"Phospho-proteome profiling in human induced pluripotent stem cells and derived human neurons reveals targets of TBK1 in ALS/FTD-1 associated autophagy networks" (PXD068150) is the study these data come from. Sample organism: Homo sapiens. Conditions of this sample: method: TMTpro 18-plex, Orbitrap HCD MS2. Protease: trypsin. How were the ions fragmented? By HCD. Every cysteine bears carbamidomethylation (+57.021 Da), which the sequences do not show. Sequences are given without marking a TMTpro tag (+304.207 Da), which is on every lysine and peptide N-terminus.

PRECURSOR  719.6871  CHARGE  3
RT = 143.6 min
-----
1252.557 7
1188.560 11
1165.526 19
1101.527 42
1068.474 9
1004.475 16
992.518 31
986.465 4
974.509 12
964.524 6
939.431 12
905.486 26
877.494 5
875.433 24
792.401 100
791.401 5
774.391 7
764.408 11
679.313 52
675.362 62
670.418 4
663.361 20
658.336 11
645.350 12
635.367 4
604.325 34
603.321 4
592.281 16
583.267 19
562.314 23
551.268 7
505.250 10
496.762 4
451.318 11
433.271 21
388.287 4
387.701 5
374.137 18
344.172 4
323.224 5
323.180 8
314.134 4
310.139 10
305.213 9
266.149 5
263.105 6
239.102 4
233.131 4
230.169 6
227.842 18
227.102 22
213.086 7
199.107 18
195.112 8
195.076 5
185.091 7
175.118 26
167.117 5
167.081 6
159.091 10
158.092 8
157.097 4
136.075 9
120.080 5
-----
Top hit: QETELSPEM[Oxidation]ISSGSWR [0.98]
Theoretical neutral mass: 2156.0380 Da
Precursor mass error: +0.7 ppm
Share of listed intensity explained: 73%
Bonds covered: 12 of 15
Precursor neutral mass: 2156.039 Da
Peak labels: 157.10: internal SP-CO; 158.09: y1-NH3; 159.09: imm W; 167.08: internal SP-H2O; 175.12: y1; 185.09: internal SP; 199.11: internal PE-CO; 227.10: internal PE; 305.21: cleaved tag; 314.13: internal SPE; 344.17: y2-NH3; 374.14: internal PEM[Oxidation]; 387.70: y7-H2O(2+); 433.27: b1; 505.25: y4; 551.27: y10-CH4SO(2+); 562.31: b2; 583.27: y10(2+); 592.28: y5; 635.37: a3; 645.35: b3-H2O; 663.36: b3; 679.31: y6; 764.41: a4; 774.39: b4-H2O; 792.40: b4; 875.43: y8-CH4SO; 877.49: a5; 905.49: b5; 939.43: y8; 964.52: a6; 974.51: b6-H2O; 992.52: b6; 1004.48: y9-CH4SO; 1068.47: y9; 1101.53: y10-CH4SO; 1165.53: y10; 1188.56: y11-CH4SO; 1252.56: y11